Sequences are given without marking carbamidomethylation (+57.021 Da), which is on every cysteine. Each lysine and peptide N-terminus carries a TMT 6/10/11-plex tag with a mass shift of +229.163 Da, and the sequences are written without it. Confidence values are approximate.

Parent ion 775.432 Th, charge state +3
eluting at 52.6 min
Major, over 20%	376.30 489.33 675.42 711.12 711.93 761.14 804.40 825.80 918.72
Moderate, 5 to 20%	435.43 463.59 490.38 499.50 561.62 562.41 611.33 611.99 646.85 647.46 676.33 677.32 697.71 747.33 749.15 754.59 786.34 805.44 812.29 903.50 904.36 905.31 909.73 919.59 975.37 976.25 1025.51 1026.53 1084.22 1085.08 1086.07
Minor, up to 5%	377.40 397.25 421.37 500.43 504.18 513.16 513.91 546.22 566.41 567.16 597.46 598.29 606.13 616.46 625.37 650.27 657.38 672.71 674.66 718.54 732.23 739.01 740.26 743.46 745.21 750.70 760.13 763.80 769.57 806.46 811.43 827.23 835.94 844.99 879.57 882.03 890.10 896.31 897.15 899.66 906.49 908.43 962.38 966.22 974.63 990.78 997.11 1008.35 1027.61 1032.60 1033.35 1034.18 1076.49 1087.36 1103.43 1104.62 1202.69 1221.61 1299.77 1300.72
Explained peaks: y1 376.30; y1 M+1 377.40; y2 489.33; y2 M+1 490.38; b2 546.22; b9(2+) 611.33; b3-18 625.37; b10(2+) 646.85; y3-18 657.38; y3 675.42; y3 M+1 676.33; b12(2+) 761.14; y4 804.40; y4 M+1 805.44; b13(2+) 825.80; y5 903.50; b6-18 908.43; b14(2+) 918.72; b15(2+) 975.37; b7 1025.51; b7 M+1 1026.53; y6 1032.60; y8 1202.69; b9 1221.61; y9 1299.77
Candidate: CRPPEGVPVAEVEWLK (very strong)
PTMs: only the fixed ones
Molecular formula: C100[13C]8H172N24[15N]2O28S
Explained intensity: 49%
Bond coverage: 10 of 15
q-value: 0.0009
Organism: Homo sapiens
Observed mass: 2323.274 Da

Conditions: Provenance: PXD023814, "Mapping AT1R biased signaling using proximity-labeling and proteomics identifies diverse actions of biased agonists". The sample derives from Homo sapiens. Experimental condition: material: cells (streptavidin-enriched proximity-labeled proteins); genotype: doxycycline-inducible AT1R-APEX overexpression; extract: biotin-streptavidin enrichment; method: TMT multiplexed labeling, Orbitrap. Protein cleavage by trypsin. Method used for fragmentation: CID. Low-resolution MS/MS; allow 0.5 m/z on fragment masses.